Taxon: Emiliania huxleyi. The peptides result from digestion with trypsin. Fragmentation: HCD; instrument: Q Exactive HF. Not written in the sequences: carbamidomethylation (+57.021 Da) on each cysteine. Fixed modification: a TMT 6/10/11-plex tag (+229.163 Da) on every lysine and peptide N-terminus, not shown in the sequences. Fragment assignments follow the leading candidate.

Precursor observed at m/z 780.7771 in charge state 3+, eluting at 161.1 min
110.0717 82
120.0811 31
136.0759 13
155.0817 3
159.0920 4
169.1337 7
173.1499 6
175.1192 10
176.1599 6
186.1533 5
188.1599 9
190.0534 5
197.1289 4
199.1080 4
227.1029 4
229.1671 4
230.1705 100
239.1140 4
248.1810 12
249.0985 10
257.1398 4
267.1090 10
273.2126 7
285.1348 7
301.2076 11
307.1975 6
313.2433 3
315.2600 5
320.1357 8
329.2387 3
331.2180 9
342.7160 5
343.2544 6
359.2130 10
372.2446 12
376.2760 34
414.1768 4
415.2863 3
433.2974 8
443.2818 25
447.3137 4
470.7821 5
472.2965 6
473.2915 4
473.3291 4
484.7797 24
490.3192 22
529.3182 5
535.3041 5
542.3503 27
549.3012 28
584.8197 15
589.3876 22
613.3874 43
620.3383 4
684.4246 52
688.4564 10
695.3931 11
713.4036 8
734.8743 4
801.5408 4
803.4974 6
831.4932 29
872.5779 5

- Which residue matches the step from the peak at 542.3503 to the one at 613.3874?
  Difference 71.0371, in line with alanine (A) (residue mass 71.0371).

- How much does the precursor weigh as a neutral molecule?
  A neutral mass of 2339.309 Da follows from (m/z − 1.00728) × 3.

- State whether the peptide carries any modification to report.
  The answer is no.

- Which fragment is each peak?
  110.0717 immonium H, 120.0811 immonium F, 230.1705 whole tag, 239.1140 HE-CO internal, 249.0985 HE-H2O internal, 257.1398 FH-CO internal, 267.1090 HE internal, 273.2126 a1, 285.1348 FH internal, 301.2076 b1, 372.2446 b2, 376.2760 y1, 414.1768 FHE internal, 415.2863 a3, 443.2818 b3, 473.2915 y2-NH3, 484.7797 b8++, 490.3192 y2, 542.3503 b4, 549.3012 b9++, 584.8197 b10++, 589.3876 y3, 613.3874 b5, 620.3383 b11++, 684.4246 b6, 688.4564 y4, 734.8743 b14++, 801.5408 y5, 803.4974 a7, 831.4932 b7, 872.5779 y6

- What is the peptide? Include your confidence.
  AAAVAAFHEAAGGDALVVNK (prob. 99%)

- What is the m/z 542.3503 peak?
  At m/z 542.3503: b4, corresponding to the first 4 residues (AAAV), charge 1+.